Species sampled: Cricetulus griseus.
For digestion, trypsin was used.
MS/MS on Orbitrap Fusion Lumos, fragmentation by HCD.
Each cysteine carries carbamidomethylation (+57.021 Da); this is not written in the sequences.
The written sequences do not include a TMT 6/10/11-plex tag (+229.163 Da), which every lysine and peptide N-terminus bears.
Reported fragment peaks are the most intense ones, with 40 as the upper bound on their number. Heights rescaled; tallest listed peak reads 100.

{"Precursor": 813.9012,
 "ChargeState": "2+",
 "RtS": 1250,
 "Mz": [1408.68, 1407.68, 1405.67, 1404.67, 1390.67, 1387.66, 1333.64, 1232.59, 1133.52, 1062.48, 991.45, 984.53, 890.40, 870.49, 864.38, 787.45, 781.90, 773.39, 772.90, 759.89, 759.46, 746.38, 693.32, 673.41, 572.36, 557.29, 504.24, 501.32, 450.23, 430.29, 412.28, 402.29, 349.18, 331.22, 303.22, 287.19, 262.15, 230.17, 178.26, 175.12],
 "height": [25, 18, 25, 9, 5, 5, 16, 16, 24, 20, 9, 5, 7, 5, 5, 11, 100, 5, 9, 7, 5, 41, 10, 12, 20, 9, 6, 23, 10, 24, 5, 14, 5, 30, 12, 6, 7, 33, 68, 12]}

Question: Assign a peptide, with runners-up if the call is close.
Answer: TVAATNM[+15.9949]NETSSR
Chance of being right: 0.99

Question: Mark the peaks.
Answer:
ion	m/z
y1	175.12
tag ion	230.17
y2	262.15
a1	303.22
b1	331.22
y3	349.18
a2	402.29
b2-H2O	412.28
b2	430.29
y4	450.23
b3	501.32
b4	572.36
b5	673.41
y6	693.32
a6	759.46
prec-CH4SO^2	781.90
b6	787.45
b7-CH4SO	870.49
y8-CH4SO	890.40
b8-CH4SO	984.53
y9-CH4SO	991.45
y10-CH4SO	1062.48
y11-CH4SO	1133.52
y12-CH4SO	1232.59

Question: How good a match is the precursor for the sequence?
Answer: Theory gives m/z 813.9014; the error is then -0.2 ppm.

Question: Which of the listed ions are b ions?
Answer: b1, b2, b3, b4, b5 and b6.

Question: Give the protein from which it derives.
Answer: plus-end-directed kinesin ATPase (I79_005302, G3H4T6), residues 339 to 351; it is shared, with other genes numbering 3.